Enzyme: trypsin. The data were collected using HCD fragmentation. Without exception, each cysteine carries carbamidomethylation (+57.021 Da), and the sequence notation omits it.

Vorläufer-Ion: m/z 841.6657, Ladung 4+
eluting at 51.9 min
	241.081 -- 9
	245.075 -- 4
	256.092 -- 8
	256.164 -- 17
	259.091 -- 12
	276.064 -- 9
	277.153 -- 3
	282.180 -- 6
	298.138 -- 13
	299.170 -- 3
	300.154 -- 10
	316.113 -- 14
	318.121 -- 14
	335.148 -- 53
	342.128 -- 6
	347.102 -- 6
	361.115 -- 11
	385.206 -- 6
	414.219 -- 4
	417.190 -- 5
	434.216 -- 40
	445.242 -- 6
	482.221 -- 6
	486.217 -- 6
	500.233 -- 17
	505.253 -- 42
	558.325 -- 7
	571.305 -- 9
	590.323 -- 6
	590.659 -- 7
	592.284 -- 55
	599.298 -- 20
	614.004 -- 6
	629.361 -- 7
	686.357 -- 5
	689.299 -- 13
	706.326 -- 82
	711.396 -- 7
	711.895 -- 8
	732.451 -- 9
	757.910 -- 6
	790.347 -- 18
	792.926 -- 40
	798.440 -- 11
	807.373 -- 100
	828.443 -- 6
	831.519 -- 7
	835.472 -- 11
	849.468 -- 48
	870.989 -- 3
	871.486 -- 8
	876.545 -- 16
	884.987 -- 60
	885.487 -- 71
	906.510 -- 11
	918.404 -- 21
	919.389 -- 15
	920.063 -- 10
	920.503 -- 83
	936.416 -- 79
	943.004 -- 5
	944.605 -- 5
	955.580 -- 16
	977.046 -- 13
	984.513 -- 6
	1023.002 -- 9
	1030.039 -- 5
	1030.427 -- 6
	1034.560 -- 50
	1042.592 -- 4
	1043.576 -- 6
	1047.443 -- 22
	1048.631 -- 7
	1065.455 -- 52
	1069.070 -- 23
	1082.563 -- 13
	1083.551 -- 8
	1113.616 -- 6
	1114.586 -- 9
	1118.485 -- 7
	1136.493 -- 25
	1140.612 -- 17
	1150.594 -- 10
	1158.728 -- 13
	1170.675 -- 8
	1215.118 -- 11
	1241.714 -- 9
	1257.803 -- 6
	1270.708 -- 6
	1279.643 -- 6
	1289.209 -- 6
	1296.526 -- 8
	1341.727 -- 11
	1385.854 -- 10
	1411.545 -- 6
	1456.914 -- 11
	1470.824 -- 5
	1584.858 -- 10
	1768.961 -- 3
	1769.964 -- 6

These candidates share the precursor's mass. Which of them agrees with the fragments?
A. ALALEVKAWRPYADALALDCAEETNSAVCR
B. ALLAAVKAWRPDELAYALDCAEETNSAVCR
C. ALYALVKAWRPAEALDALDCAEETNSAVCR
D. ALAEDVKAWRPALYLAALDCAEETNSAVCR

It's D: ALAEDVKAWRPALYLAALDCAEETNSAVCR. The b and y ion matches total 23 for A, 20 for B, 19 for C and 28 for D.

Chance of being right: 0.99
Identified fragments:
241.081 int EE-H2O
245.075 int ED
256.164 b(3)
259.091 int EE
276.064 int DC
277.153 int LY
282.180 int PAL
300.154 int ALD
316.113 int AED
318.121 y(2)-NH3
335.148 y(2)
347.102 int DCA
361.115 int CAE
385.206 b(4)
417.190 y(3)-NH3
434.216 y(3)
445.242 int PALY
482.221 b(5)-H2O
500.233 b(5)
505.253 y(4)
558.325 int PALYL
571.305 a(6)
590.323 b(16)+++
590.659 b(16)+++ iso1
592.284 y(5)
599.298 b(6)
614.004 b(17)+++
629.361 int PALYLA
689.299 y(6)-NH3
706.326 y(6)
711.396 b(13)++
711.895 b(13)++ iso1
790.347 y(7)-NH3
792.926 b(14)++
807.373 y(7)
849.468 b(15)++
884.987 b(16)++
885.487 b(16)++ iso1
918.404 y(8)-H2O
919.389 y(8)-NH3
920.503 b(17)++
936.416 y(8)
977.046 b(18)++
984.513 b(9)
1034.560 b(19)++
1047.443 y(9)-H2O
1065.455 y(9)
1118.485 y(10)-H2O
1136.493 y(10)
1140.612 b(10)
1296.526 y(11)
1411.545 y(12)
1584.858 b(14)
1768.961 b(16)
1769.964 b(16) iso1